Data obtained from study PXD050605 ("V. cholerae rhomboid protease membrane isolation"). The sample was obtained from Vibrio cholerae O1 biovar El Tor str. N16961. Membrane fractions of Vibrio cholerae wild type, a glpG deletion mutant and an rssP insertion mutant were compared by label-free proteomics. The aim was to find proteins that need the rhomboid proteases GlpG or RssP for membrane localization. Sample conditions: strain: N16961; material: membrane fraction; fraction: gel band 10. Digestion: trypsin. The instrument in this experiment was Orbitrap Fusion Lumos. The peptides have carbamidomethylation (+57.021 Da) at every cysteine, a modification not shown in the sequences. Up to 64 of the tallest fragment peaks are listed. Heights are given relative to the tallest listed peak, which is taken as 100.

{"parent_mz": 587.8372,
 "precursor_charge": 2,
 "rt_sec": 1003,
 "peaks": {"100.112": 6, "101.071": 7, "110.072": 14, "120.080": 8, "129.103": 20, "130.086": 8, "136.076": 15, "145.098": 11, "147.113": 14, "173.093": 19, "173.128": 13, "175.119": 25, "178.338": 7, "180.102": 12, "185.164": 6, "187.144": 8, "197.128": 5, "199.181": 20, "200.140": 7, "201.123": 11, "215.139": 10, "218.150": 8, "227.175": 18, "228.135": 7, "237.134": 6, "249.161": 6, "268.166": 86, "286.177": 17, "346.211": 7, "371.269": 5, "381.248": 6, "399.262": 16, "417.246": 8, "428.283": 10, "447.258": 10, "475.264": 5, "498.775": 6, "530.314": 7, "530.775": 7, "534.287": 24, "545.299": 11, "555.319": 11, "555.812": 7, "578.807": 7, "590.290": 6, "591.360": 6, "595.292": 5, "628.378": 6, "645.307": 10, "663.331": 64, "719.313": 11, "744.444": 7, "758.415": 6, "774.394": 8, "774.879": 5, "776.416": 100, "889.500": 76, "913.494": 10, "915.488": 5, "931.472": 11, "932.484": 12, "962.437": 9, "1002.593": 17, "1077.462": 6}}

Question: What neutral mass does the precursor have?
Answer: 1173.660 Da [(m/z − 1.00728) × 2].

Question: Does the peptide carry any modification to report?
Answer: The answer is no.

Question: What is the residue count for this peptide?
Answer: Its length is 11 residues.

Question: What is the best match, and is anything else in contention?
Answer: ATILIESTQAK
Reliability: confident

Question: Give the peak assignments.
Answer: 101.071 imm. Q; 129.103 y1-H2O; 130.086 y1-NH3; 145.098 a2; 147.113 y1; 173.093 b2; 187.144 internal-TI-CO; 197.128 internal-TI-H2O; 199.181 internal-IL-CO; 200.140 y2-H2O; 201.123 y2-NH3; 215.139 internal-TI; 218.150 y2; 227.175 internal-IL; 268.166 b3-H2O; 286.177 b3; 346.211 y3; 371.269 a4; 381.248 b4-H2O; 399.262 b4; 447.258 y4; 534.287 y5; 663.331 y6; 776.416 y7; 889.500 y8; 1002.593 y9
Probable second peptide in the scan: VDGWEDAASAR (2+, m/z 588.77): 175.119 y1; 475.264 y5; 590.290 y6; 962.437 y9; 1077.462 y10